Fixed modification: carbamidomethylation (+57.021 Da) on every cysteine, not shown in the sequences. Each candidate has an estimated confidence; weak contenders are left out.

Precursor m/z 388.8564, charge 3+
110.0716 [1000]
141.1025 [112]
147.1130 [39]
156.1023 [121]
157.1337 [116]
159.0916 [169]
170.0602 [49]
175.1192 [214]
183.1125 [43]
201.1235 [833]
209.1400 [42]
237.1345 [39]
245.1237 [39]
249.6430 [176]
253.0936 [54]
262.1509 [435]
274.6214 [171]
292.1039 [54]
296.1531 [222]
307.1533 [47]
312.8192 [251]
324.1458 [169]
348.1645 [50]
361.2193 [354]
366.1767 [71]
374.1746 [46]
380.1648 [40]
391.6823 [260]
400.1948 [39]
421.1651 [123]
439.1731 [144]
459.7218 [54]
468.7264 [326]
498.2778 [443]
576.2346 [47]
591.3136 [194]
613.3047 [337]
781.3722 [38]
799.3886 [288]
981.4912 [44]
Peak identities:
m/z 175.1192: y1
m/z 262.1509: y2
m/z 361.2193: y3
m/z 498.2778: y4
m/z 249.6430: y4^2
m/z 613.3047: y5
m/z 307.1533: y5^2
m/z 799.3886: y6
m/z 400.1948: y6^2
m/z 468.7264: y7^2
m/z 312.8192: y7^3
m/z 366.1767: b3
m/z 245.1237: y2-NH3
m/z 781.3722: y6-H2O
m/z 391.6823: y6-NH3^2
m/z 459.7218: y7-H2O^2
m/z 348.1645: b3-H2O
m/z 201.1235: a2
m/z 209.1400: HV-CO internal
m/z 237.1345: HV internal
m/z 253.0936: DH internal
m/z 296.1531: HW-CO internal
m/z 324.1458: HW internal
m/z 439.1731: HWD internal
m/z 576.2346: HWDH internal
m/z 110.0716: Imm-H
m/z 159.0916: Imm-W
Proposed sequence: DIHWDHVSR
Estimated confidence: 0.99
Other candidates: n/a
Modifications: none
Elemental formula: C51H73N17O15
Monoisotopic mass: 1163.5472 Da
Mass error: +0.1 ppm
Matched intensity: 84%
Cleavages seen: 7 of 8
Neutral mass: 1163.547 Da
Order taken from the database: D1-I2

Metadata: The sample material stems from Homo sapiens. Fragment ions were generated by HCD.